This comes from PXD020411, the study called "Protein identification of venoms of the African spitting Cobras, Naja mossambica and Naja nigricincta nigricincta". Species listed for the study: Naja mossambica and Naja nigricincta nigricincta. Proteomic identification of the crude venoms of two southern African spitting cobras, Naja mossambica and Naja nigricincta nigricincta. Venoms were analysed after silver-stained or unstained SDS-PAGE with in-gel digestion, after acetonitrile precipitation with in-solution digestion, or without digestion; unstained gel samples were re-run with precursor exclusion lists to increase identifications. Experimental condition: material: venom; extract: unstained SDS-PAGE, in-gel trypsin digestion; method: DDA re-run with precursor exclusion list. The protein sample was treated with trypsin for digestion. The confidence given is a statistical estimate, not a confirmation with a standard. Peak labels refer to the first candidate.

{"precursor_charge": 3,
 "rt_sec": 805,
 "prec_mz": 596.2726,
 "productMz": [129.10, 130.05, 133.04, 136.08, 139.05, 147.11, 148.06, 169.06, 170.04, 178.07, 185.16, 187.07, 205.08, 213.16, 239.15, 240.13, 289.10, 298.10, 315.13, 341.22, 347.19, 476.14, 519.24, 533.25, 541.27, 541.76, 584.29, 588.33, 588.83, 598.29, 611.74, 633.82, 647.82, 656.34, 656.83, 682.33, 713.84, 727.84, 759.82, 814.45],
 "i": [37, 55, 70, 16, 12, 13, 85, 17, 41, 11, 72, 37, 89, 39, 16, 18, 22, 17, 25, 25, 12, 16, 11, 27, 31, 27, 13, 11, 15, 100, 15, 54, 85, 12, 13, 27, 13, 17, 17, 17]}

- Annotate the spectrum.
  y1 148.06; y2 205.08; b2 213.16; b3 341.22; b10++ 541.27; b11++ 598.29; b12++ 647.82; b13++ 727.84; y1-H2O 130.05; y2-H2O 187.07; y3-H2O 315.13; y4-NH3 476.14; a2 185.16; int. C[+57.0215]Q 289.10; imm. C(cam) 133.04

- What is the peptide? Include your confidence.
  LVQKGDSTHDNVC[+57.0215]QGE 99%

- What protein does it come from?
  TNF receptor superfamily member 11b (TNFRSF11B, A0A8C6Y9M9, Naja naja), residues 173 to 188.

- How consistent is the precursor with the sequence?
  The error is +0.4 ppm relative to the theoretical m/z of 596.2723.